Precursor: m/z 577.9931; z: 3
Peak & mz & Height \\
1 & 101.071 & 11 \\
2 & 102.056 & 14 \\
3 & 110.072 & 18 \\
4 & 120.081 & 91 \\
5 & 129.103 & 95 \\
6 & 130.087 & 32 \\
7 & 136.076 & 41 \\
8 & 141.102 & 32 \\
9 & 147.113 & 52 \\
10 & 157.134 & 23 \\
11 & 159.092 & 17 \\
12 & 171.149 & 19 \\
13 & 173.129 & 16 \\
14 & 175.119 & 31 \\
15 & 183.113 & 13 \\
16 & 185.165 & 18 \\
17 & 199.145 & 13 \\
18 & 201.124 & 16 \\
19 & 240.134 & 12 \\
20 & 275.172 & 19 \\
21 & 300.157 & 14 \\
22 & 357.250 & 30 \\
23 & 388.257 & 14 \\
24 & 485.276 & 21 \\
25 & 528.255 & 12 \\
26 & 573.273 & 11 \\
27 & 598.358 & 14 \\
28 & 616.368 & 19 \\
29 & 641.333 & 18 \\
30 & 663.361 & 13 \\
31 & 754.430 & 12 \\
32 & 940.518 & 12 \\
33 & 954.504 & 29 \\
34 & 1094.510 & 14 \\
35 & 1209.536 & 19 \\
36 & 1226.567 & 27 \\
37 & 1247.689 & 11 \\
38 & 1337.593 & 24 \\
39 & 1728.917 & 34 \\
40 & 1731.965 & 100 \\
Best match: K[Carbamidomethyl]AIDLFNEKEVLGAK - 0.25; or [Carbamidomethyl]-KAIDLFNEKEVLGAK - 0.10
Precursor neutral mass: 1730.957 Da
Labelled peaks for the first candidate: y1 +K 147.113, y3 +GA 275.172, y4 +L 388.257, y6 +EV 616.368, b4 485.276, b5 +L 598.358, y1-H2O 129.103, y1-NH3 130.087, y2-NH3 201.124, b2-NH3 240.134, precursor 1731.965, internal AID 300.157, immonium E 102.056, immonium F 120.081

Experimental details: Organism: Trypanosoma brucei. The sample: material: cells; time: bloodstream form. Proteolysis was carried out with trypsin. Mass spectrometer used: Q Exactive. Fragment m/z values are singly charged equivalents where a charge could be assigned, and as recorded otherwise.